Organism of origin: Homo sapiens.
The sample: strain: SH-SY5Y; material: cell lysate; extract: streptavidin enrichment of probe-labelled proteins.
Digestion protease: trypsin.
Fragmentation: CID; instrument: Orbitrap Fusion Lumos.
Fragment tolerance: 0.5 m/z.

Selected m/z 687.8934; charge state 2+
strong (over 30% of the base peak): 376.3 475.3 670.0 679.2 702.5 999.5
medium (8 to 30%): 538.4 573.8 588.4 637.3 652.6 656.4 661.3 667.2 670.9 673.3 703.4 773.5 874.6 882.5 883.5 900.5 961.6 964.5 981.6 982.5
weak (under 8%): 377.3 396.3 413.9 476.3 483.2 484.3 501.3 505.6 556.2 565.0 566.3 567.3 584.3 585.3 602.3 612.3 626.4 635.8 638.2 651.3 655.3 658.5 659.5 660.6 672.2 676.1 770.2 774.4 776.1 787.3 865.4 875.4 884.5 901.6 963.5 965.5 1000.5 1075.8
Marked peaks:
376.3,y1
475.3,y2
588.4,y3
702.5,y4
773.5,y5
874.6,y6
961.6,y7
1075.8,y8
538.4,y8++
573.8,y9++
501.3,b5
602.3,b6
673.3,b7
787.3,b8
900.5,b9
999.5,b10
396.3,b4-H2O
483.2,b5-H2O
584.3,b6-H2O
655.3,b7-H2O
656.4,b7-NH3
882.5,b9-H2O
981.6,b10-H2O
982.5,b10-NH3
679.2,parent-H2O++
377.3,y1 isotope
476.3,y2 isotope
703.4,y4 isotope
774.4,y5 isotope
875.4,y6 isotope
901.6,b9 isotope
1000.5,b10 isotope
Ranked matches:
- EVANSTANLVK(+229.16)	almost certain, 99%
Mods: a TMT 6/10/11-plex tag on K11 | Monoisotopic mass: 1373.7717 Da | Precursor mass error: +0.4 ppm | Share of listed intensity explained: 70% | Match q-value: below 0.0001 | Residues the ladder does not order: E1-V2